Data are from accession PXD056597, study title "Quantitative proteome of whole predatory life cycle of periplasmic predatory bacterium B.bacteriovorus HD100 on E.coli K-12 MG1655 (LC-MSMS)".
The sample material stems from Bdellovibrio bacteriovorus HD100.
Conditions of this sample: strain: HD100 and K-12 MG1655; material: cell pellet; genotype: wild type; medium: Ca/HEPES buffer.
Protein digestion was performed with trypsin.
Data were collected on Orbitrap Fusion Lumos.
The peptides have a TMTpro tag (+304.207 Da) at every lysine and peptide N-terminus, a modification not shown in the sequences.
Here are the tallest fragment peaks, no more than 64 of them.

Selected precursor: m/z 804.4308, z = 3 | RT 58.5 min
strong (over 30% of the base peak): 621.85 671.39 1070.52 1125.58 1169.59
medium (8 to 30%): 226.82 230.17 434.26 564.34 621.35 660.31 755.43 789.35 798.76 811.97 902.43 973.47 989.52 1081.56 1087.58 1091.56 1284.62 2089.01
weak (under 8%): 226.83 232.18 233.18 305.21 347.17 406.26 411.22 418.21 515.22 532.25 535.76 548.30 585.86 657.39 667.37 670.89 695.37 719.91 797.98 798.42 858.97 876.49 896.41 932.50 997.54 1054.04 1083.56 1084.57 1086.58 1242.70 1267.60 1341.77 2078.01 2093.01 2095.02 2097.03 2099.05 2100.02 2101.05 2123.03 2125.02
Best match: ENFKDVPAIEQNAGDR
Conf.: high, 99%
Calculated monoisotopic mass: 2410.2738 Da
Error: -1.3 ppm
Intensity explained: 70%
Cleavages seen: 13 of 15
From protein: Transporter (Bd2546, Q6MK65)
Taxon: Bdellovibrio bacteriovorus
Order taken from the database: G14-R16
Matched peaks: 621.85: b5++, 1070.52: y10, 1169.59: y11, 671.39: b6++, 660.31: y6, 1284.62: y12, 755.43: b8++, 789.35: y7, 798.76: parent-NH3+++, 434.26: b1, 973.47: y9, 564.34: b4++, 989.52: y15++, 902.43: y8, 811.97: b9++, 548.30: b2, 418.21: y4, 932.50: y14++, 876.49: b10++, 798.42: parent-H2O+++, 695.37: b3, 532.25: y5, 305.21: tag ion, 858.97: y13++, 1242.70: b5, 1341.77: b6, 667.37: a3, 515.22: y5-NH3, 535.76: y10++, 1267.60: y12-NH3, 347.17: y3, 411.22: internal PAIE, 406.26: a1, 719.91: b7++, 997.54: b12++